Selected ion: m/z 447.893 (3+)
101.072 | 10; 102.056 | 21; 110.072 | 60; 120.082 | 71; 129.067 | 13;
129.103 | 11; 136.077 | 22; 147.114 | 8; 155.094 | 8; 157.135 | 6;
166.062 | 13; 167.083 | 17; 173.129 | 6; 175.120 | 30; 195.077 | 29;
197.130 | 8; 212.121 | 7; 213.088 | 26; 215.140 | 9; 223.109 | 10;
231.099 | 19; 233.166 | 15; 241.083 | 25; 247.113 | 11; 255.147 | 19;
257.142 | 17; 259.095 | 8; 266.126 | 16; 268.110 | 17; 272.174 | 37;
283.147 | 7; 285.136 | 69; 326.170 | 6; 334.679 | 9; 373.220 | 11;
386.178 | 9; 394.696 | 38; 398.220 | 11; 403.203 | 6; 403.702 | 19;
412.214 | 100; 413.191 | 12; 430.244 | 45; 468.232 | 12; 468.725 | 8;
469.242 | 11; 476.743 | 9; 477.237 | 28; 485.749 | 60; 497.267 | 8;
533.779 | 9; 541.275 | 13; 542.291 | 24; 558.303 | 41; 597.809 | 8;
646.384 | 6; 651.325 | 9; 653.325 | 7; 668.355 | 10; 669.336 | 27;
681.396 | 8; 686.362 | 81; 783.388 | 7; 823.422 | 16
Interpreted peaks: 175.120 = y1 +R, 272.174 = y2 +P, 373.220 = y3 +T, 430.244 = y4 +G, 558.303 = y5 +Q, 686.362 = y6 +Q, 823.422 = y7 +H, 412.214 = y7^2, 485.749 = y8^2 +F, 542.291 = y9^2 +L, 259.095 = b2 +EE, 255.147 = y2-17, 541.275 = y5-17, 668.355 = y6-18, 669.336 = y6-17, 334.679 = y6-18^2, 403.702 = y7-17^2, 476.743 = y8-18^2, 477.237 = y8-17^2, 533.779 = y9-17^2, 597.809 = y10-18^2, 241.083 = b2-18, 102.056 = a1, 231.099 = a2, 257.142 = internal FH-28, 266.126 = internal HQ, 285.136 = internal FH, 398.220 = internal LFH, 101.072 = immonium Q, 110.072 = immonium H, 120.082 = immonium F
Best match: EELFHQQGTPR
Conf.: high, 99%
Could also be: none
Calculated mass: 1340.6473 Da; Explained intensity: 70%; Protein match: Lamin-B1 (LMNB1, P20700); Protein's organism: Homo sapiens; Order not fixed by the main ion series: none

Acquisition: Sample from Homo sapiens. Sample conditions: method: Q Exactive, LC-MS/MS. For these spectra the fragmentation method was HCD.